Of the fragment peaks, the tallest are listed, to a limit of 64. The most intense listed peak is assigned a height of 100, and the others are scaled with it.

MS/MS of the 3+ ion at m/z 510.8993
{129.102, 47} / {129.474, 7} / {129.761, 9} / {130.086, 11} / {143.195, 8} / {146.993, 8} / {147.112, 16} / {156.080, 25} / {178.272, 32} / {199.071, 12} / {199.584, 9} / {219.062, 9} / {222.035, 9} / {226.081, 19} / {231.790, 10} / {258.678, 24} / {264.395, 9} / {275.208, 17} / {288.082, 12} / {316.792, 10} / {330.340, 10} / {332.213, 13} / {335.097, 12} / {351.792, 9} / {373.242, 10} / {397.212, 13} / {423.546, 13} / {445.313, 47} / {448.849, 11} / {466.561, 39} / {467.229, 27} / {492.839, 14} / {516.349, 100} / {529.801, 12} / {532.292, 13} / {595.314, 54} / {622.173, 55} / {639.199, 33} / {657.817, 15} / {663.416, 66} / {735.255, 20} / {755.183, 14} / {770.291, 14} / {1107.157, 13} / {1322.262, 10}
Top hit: ENGS(+79.97)GDDLFAGLKK
Confidence: 99%
Modifications: phosphorylation on S4; Monoisotopic mass: 1529.6763 Da; Backbone bonds with an ion: 7 of 13
Annotation:
y5	516.349
y6	663.416
y12-H3PO4 2+	595.314
y4	445.313
y1-H2O	129.102
y5 2+	258.678
b2-H2O	226.081
y2	275.208
y1	147.112
b7	755.183
b8-H3PO4	770.291
y10 2+	532.292
y6 2+	332.213
int. GDD	288.082
y1-NH3	130.086

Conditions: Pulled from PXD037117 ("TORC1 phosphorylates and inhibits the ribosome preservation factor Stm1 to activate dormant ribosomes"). Organisms in this study: Saccharomyces cerevisiae and Homo sapiens. Recorded for this sample: extract: phosphopeptides (Fe(III)-IMAC enrichment). The instrument was Orbitrap Fusion Lumos.